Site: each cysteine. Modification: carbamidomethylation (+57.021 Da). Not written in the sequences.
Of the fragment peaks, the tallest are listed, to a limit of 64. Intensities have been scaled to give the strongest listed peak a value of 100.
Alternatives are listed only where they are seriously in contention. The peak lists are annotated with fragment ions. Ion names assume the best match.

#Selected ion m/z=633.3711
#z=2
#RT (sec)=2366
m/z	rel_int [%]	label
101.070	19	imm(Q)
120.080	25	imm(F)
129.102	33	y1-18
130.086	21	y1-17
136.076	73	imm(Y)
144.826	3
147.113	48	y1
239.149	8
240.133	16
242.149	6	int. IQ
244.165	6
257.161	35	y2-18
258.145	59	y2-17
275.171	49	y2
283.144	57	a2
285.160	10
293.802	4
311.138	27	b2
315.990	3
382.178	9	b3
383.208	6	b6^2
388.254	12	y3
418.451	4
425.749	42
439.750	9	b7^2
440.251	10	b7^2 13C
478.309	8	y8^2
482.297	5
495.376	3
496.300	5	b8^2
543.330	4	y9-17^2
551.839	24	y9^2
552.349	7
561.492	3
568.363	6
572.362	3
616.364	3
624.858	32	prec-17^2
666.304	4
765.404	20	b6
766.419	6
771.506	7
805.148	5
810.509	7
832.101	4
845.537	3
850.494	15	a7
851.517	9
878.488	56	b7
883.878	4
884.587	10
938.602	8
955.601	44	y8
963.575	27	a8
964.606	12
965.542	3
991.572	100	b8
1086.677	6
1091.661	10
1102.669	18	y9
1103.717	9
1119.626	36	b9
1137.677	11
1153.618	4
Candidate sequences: {"YFALRNIIQK": 0.99}
Formula: C60H96N16O14; Bond coverage: 7 of 9; From protein: Beta-galactosidase (GLB1, P16278); Species: Homo sapiens; Order taken from the database: L4-N6

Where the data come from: Species: Homo sapiens. The protease here was trypsin. Which fragmentation method? HCD.